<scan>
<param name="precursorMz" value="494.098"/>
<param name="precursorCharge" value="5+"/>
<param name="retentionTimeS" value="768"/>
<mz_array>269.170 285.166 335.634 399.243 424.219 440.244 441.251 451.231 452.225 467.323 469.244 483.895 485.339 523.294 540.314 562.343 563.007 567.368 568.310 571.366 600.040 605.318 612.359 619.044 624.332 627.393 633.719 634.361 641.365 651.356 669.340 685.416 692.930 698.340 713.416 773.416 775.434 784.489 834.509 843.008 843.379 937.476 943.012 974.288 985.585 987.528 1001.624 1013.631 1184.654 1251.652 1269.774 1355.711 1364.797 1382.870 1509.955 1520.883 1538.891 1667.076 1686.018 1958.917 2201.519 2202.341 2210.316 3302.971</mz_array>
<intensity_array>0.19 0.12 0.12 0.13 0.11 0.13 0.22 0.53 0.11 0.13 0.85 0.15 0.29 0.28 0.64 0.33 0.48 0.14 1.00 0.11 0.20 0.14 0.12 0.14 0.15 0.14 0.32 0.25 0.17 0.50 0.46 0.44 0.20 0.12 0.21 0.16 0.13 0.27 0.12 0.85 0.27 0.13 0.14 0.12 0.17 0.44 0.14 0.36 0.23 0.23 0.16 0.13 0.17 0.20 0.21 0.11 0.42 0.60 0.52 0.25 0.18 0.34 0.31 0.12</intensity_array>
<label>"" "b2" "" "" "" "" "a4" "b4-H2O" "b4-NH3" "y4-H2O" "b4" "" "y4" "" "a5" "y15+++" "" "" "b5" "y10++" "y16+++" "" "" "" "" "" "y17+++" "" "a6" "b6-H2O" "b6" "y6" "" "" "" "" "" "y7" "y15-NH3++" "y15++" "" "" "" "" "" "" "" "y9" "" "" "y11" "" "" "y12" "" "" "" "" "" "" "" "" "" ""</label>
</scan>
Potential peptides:
1) RQPSVTISSKIQKTKVEAPKLK 99%
Calculated mass: 2465.4693 Da
Bonds covered: 12 of 21
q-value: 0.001
Protein: Neurofilament medium polypeptide (Nefm, P12839)
Location: 426-447
Protein's organism: Rattus norvegicus

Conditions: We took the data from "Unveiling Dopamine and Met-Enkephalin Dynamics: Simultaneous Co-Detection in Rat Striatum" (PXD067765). The origin of the sample is Rattus norvegicus. Conditions of this sample: material: striatal slice releasate; extract: C18 microbead capture. No protease step here; the peptides were measured undigested. The peptides were measured on timsTOF Pro 2.